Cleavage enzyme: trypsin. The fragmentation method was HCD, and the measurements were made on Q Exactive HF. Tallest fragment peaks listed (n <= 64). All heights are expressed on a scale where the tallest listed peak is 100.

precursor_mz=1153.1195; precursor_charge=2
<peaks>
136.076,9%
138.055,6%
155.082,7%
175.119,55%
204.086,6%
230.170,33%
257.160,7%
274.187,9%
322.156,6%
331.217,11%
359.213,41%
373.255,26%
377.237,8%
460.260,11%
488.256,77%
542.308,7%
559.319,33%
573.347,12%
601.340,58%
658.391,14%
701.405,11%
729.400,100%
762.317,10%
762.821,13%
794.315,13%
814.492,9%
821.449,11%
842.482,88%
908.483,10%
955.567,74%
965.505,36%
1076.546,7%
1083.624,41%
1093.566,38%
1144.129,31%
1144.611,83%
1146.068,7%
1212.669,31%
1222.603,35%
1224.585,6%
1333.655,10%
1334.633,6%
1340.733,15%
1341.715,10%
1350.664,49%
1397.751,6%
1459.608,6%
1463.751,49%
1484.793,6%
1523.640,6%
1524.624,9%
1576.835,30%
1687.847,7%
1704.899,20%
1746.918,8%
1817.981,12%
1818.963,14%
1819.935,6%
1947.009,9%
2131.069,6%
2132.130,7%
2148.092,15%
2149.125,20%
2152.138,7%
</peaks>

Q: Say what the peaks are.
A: 175.12 is y1, 274.19 is y2, 373.26 is y3, 559.32 is y5, 658.39 is y6, 821.45 is y7, 908.48 is y8, 965.51 is y9, 1093.57 is y10, 1222.60 is y11, 1350.66 is y12, 1463.75 is y13, 1576.84 is y14, 1704.90 is y15, 1817.98 is y16, 1947.01 is y17, 359.21 is b1, 488.26 is b2, 601.34 is b3, 729.40 is b4, 842.48 is b5, 955.57 is b6, 1083.62 is b7, 1212.67 is b8, 1340.73 is b9, 1397.75 is b10, 1484.79 is b11, 1746.92 is b13, 257.16 is y2-NH3, 1076.55 is y10-NH3, 331.22 is a1, 460.26 is a2, 573.35 is a3, 701.41 is a4, 814.49 is a5, 1144.61 is parent-NH3(2+), 136.08 is imm Y, 230.17 is whole tag

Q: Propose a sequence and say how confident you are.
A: (+229.16)-EELQLLQEQGSYVGEVVR [very strong]

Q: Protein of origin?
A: 26S proteasome regulatory subunit 8 (Psmc5, P62198), residues 61 to 78.

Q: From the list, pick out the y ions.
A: y1, y2, y3, y5, y6, y7, y8, y9, y10, y11, y12, y13, y14, y15, y16 and y17.